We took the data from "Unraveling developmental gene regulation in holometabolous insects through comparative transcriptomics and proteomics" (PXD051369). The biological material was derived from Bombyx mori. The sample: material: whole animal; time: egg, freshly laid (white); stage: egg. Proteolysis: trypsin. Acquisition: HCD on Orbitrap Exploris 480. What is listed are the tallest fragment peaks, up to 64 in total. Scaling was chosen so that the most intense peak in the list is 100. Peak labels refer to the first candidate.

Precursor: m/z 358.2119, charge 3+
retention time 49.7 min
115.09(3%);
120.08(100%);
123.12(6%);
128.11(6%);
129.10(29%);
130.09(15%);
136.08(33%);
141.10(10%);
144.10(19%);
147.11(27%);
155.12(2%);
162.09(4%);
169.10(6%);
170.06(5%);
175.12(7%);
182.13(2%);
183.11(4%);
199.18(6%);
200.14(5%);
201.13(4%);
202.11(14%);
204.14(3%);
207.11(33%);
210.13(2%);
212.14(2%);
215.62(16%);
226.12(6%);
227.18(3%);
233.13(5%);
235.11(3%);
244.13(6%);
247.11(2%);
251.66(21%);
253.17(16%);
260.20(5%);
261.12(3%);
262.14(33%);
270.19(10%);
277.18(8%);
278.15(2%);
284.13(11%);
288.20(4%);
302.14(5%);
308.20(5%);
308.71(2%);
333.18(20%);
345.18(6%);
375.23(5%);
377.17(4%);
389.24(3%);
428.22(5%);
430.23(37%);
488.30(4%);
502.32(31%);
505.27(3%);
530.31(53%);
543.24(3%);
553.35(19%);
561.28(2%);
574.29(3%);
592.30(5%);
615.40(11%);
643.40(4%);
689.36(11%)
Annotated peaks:
y1: 147.11
y2: 262.14
y3: 333.18
y4: 430.23
y4++: 215.62
b2: 270.19
b4: 530.31
b5: 643.40
y1-H2O: 129.10
y1-NH3: 130.09
y2-H2O: 244.13
y6-NH3: 689.36
y6-NH3++: 345.18
b2-NH3: 253.17
b3-H2O++: 175.12
a4: 502.32
a5: 615.40
int(PAD): 284.13
immonium Y: 136.08
Putative peptide: IRPYLPADK [99%]
Modified residues: none
Monoisotopic mass: 1071.6077 Da
Cleavages seen: 6 of 8
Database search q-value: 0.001
Organism: Bombyx mori
Precursor neutral mass: 1071.614 Da
Residues the ladder does not order: I1-R2, P3-Y4